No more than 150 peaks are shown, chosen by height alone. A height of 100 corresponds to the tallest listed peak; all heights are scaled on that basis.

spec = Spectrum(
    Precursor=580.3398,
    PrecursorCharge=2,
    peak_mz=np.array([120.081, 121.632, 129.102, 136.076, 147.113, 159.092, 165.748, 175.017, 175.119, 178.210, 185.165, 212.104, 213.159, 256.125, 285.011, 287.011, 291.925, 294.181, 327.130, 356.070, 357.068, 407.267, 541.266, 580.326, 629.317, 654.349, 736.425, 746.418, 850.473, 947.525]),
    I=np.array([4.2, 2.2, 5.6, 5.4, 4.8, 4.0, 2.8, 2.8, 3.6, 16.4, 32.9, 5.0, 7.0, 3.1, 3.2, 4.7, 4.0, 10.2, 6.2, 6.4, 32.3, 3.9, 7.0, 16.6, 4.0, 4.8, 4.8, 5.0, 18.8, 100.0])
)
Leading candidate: LVPNDTIIFK
Chance of being right: 0.99
Modifications: none
Formula: C55H90N12O15
Theoretical neutral mass: 1158.6649 Da
Share of listed intensity explained: 65%
Cleavages seen: 6 of 9
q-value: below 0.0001
Assignments: 120.081 [immonium F]; 129.102 [y1-18]; 147.113 [y1]; 185.165 [a2]; 212.104 [int(PN)]; 213.159 [b2]; 294.181 [y2]; 327.130 [int(PND)]; 407.267 [y3]; 541.266 [int(PNDTI)]; 654.349 [int(PNDTII)]; 736.425 [y6]; 850.473 [y7]; 947.525 [y8]

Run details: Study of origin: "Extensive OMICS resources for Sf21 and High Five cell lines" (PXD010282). The study's record names Spodoptera frugiperda and Trichoplusia ni. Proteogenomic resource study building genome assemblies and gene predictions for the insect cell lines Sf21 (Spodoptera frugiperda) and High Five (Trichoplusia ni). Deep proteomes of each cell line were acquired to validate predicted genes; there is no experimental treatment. Experimental condition: strain: High Five; material: cells; extract: tryptic peptides, high pH reversed-phase prefractionated; method: MaxQuant Andromeda peak list, HCD FTMS. Digestion: trypsin. Fragment m/z values are singly charged equivalents where a charge could be assigned, and as recorded otherwise.